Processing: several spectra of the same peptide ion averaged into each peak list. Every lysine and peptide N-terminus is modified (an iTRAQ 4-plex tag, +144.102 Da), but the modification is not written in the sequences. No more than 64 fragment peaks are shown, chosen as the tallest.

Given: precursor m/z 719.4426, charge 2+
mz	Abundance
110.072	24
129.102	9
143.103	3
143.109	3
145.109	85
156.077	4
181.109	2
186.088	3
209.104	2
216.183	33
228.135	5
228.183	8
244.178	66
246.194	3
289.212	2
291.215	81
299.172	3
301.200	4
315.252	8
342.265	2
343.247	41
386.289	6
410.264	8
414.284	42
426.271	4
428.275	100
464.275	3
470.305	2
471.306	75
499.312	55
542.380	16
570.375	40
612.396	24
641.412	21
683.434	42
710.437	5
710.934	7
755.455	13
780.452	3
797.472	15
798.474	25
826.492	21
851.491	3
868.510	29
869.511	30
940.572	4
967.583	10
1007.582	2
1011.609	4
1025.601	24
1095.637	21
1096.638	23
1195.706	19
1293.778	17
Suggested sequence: VVAGVANALAHK [99%]
Molecular formula: C59[13C]6H112N18[15N]2O16; Monoisotopic mass: 1436.8707 Da; Share of listed intensity explained: 87%; Cleavages seen: 11 of 11; Stretches of unproven order: none
Ion assignments: 110.072 [Imm-H]; 145.109 [cleaved tag]; 181.109 [AH-CO internal]; 186.088 [AN internal]; 209.104 [AH internal]; 216.183 [a1]; 228.135 [VAG internal]; 244.178 [b1]; 291.215 [y1]; 299.172 [NAL internal]; 315.252 [a2]; 343.247 [b2]; 386.289 [a3]; 410.264 [y2-H2O]; 414.284 [b3]; 428.275 [y2]; 471.306 [b4]; 499.312 [y3]; 542.380 [a5]; 570.375 [b5]; 612.396 [y4]; 641.412 [b6]; 683.434 [y5]; 710.437 [parent-H2O²⁺]; 710.934 [parent-NH3²⁺]; 755.455 [b7]; 780.452 [y6-NH3]; 797.472 [y6]; 826.492 [b8]; 851.491 [y7-NH3]; 868.510 [y7]; 869.511 [y7 isotope]; 967.583 [y8]; 1007.582 [y9-NH3]; 1095.637 [y10]; 1096.638 [y10 isotope]

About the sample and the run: This one is from Plasmodium falciparum. The data were collected using HCD fragmentation.